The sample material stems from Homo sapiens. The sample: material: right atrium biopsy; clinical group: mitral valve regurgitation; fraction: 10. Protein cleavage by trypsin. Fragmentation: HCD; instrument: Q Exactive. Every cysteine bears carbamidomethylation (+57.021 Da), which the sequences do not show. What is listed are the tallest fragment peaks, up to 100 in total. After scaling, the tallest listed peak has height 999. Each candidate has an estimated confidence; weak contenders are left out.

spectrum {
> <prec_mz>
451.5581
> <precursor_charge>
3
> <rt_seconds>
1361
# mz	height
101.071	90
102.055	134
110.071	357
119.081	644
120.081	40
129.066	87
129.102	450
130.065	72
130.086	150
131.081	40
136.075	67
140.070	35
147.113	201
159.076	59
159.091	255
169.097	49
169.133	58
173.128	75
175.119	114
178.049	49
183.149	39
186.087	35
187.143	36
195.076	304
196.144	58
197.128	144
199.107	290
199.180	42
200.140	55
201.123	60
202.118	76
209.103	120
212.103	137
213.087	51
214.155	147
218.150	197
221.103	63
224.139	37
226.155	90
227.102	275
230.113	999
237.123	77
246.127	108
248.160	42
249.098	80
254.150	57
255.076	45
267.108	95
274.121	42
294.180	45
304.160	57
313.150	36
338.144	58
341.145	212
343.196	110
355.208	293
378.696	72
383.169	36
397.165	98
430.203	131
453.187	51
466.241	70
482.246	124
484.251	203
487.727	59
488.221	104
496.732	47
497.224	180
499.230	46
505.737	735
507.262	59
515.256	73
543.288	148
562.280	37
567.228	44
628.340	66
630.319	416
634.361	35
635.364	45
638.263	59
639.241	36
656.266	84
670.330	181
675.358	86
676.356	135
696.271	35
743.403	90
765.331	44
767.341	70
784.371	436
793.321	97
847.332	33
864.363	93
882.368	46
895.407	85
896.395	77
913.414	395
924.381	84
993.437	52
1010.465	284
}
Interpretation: TQIPENWEHAK
Probability: 99%
Monoisotopic mass: 1351.6521 Da; Explained intensity: 60%; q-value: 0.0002; Source protein: Dystrophin (DMD, P11532); Neutral mass: 1351.652 Da; Order taken from the database: T1-Q2
Peak annotations: immonium Q at 101.071, immonium E at 102.055, immonium H at 110.071, y(1)-H2O+ at 129.102, y(1)-NH3+ at 130.086, y(1)+ at 147.113, immonium W at 159.091, internal PE-CO at 199.107, y(2)-H2O+ at 200.140, y(2)-NH3+ at 201.123, a(2)+ at 202.118, internal HA at 209.103, b(2)-H2O+ at 212.103, b(2)-NH3+ at 213.087, y(2)+ at 218.150, internal PE at 227.102, b(2)+ at 230.113, internal EH-H2O at 249.098, internal EH at 267.108, internal EHA at 338.144, internal PEN at 341.145, b(3)+ at 343.196, y(3)+ at 355.208, internal WEH at 453.187, y(4)-H2O+ at 466.241, y(4)+ at 484.251, y(8)-H2O++ at 496.732, y(8)-NH3++ at 497.224, y(8)++ at 505.737, y(9)++ at 562.280, internal NWEH at 567.228, internal PENWE at 656.266, y(5)+ at 670.330, y(6)-NH3+ at 767.341, y(6)+ at 784.371, internal PENWEH at 793.321, y(7)-H2O+ at 895.407, y(7)-NH3+ at 896.395, y(7)+ at 913.414, y(8)-NH3+ at 993.437, y(8)+ at 1010.465